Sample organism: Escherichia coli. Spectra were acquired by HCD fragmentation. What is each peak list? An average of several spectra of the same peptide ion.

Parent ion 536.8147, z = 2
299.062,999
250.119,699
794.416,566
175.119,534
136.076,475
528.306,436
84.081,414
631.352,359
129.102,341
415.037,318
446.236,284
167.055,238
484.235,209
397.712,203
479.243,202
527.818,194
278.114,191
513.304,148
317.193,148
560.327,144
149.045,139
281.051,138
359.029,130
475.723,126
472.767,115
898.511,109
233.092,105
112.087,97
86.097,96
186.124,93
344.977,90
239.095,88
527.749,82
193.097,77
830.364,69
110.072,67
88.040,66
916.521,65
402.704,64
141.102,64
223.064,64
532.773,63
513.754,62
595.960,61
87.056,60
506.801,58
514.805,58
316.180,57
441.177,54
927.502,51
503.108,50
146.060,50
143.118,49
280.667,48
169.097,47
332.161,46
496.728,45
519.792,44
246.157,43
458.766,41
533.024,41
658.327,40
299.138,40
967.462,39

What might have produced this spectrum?
KGVLDQTRR
Confidence: near certain, 99%

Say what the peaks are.
y1 175.119; parent-NH3++ 528.306; K-NH3 immonium 84.081; b5 513.304; y4 560.327; y8++ 472.767; b8 898.511; R-NH3 immonium 112.087; L/I immonium 86.097; b2 186.124; D immonium 88.040; y8-NH3 927.502; y4++ 280.667; b2-NH3 169.097; y5-NH3 658.327

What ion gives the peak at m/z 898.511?
Ion: b8. m/z: 898.511. Corresponds to the first 8 residues (KGVLDQTR), charge 1+.